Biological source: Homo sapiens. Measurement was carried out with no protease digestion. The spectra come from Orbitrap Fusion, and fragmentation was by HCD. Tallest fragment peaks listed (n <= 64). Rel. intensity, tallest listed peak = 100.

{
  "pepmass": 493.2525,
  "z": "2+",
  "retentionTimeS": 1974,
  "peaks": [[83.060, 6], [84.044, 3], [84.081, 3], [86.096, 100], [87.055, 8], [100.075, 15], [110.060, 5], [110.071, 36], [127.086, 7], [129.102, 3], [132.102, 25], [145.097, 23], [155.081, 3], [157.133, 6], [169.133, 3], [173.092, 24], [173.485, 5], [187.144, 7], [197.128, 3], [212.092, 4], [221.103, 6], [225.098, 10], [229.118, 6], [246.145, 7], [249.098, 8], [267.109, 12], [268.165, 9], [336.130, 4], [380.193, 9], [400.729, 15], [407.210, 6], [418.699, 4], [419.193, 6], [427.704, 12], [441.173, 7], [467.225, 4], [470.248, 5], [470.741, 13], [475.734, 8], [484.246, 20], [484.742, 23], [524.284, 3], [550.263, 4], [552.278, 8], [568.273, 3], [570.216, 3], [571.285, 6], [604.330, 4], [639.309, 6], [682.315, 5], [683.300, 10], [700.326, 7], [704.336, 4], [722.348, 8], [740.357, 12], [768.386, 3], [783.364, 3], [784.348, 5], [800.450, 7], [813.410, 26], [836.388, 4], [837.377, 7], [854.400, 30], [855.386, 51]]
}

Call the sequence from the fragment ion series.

With a charge of 2+, the precursor at m/z 493.2525 amounts to 984.490 Da as a neutral molecule.

y series, read from the C-terminus, starting from water plus a proton (19.018):
y1 132.102: +113.084 = L/I
y2 246.145: +114.043 = N
y(n) 571.285: +325.140 = a stretch of undetermined residues
y(n) 700.326: +129.041 = E
y(n) 813.410: +113.084 = L/I
Gap between the last y ion and the whole peptide (MH+): 172.09 = maybe A + T; order not shown

Starting from a proton (1.007), the b series reads from the N-terminus:
b2 173.092: +172.085 = maybe A + T; order not shown
b(n) 552.278: +379.186 = a stretch of undetermined residues
b(n) 639.309: +87.031 = S
b(n) 740.357: +101.048 = T
b(n) 854.400: +114.043 = N
Last b -> MH+ - H2O (whole peptide): 113.09 = L/I

Joining the ladders at b 552.278 and y 571.285: 137.06 = H

Together the steps give {172.085}LEHSTNL, with each open stretch written as its mass. L stands for leucine or isoleucine, which have the same mass.

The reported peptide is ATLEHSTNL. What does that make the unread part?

AT weighs 172.085, for the gap of 172.085.
Its calculated mass is 984.488 Da, and the precursor gives 984.490.

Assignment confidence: 99%
Identified fragments: 86.096 immonium L/I, 110.071 immonium H, 854.400 b8, 813.410 y7, 132.102 y1, 173.092 b2, 484.742 precursor-NH3++, 145.097 a2, 484.246 precursor-H2O++, 740.357 b7, 427.704 b8++, 267.109 internal EH, 225.098 internal HS, 683.300 y6-NH3, 268.165 b3-H2O, 380.193 internal LEH, 87.055 immonium N, 722.348 b7-H2O, 249.098 internal EH-H2O, 552.278 b5, 246.145 y2, 700.326 y6, 837.377 b8-NH3, 229.118 y2-NH3, 639.309 b6, 419.193 b8-NH3++, 407.210 y7++, 571.285 y5, 682.315 y6-H2O, 418.699 b8-H2O++, 836.388 b8-H2O, 467.225 internal LEHS, 84.044 immonium E-H2O, 524.284 a5, 155.081 b2-H2O